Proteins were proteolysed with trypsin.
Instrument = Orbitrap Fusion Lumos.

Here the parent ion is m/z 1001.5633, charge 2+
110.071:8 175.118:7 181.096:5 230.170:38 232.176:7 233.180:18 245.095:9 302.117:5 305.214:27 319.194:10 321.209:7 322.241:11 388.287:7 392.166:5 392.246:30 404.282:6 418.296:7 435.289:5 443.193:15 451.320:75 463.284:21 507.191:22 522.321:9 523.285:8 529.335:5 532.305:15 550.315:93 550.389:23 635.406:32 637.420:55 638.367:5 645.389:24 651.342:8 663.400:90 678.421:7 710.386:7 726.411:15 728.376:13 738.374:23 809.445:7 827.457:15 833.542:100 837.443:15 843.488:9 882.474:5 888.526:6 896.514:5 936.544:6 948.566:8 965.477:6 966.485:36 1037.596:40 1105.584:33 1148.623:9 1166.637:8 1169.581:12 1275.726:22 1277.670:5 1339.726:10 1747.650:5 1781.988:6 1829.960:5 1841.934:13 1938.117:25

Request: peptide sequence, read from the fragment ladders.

The uncharged mass of the precursor at m/z 1001.5633 (2+) is 2001.112 Da.

The y series is read from the C-terminus and starts from water plus a proton (19.018):
y1 451.320: +432.302 = K(+304.21)
y2 550.389: +99.069 = V
y3 637.420: +87.031 = S
y5 833.542: +196.122 = tentatively P + V, order unknown
y6 948.566: +115.024 = D
y ion 1339.726: +391.160 = an unread stretch
What remains between the final y ion and the whole peptide (MH+)? 662.39 = an unread stretch

b series, read from the N-terminus, starting from a proton (1.007):
b1 392.246: +391.239 = S with the terminal +304.21
b2 463.284: +71.038 = A
b3 550.315: +87.031 = S
b4 663.400: +113.085 = L/I
b ion 1169.581: +506.181 = an unread stretch

Result: (+304.21)-SASL<391.160>D<196.122>SVK(+304.21), incomplete where a mass is shown. Each L may be isoleucine.

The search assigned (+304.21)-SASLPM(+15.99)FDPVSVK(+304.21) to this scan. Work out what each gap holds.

391.160: PM(+15.99)F, 391.157 by calculation
196.122: PV, 196.121 by calculation
The whole peptide comes to 2001.110 Da, against 2001.112 measured.

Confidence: 99%
Assigned peaks: 833.542 [y5], 550.315 [b3], 663.400 [b4], 451.320 [y1], 637.420 [y3], 1105.584 [b8-CH4SO], 635.406 [a4], 392.246 [b1], 305.214 [whole tag], 645.389 [b4-H2O], 550.389 [y2], 1275.726 [y9-CH4SO], 507.191 [internal PM(+15.99)FD], 463.284 [b2], 532.305 [b3-H2O], 1169.581 [b8], 1339.726 [y9], 245.095 [internal PM(+15.99)], 522.321 [a3], 843.488 [b6-CH4SO], 948.566 [y6], 392.166 [internal PM(+15.99)F], 435.289 [a2]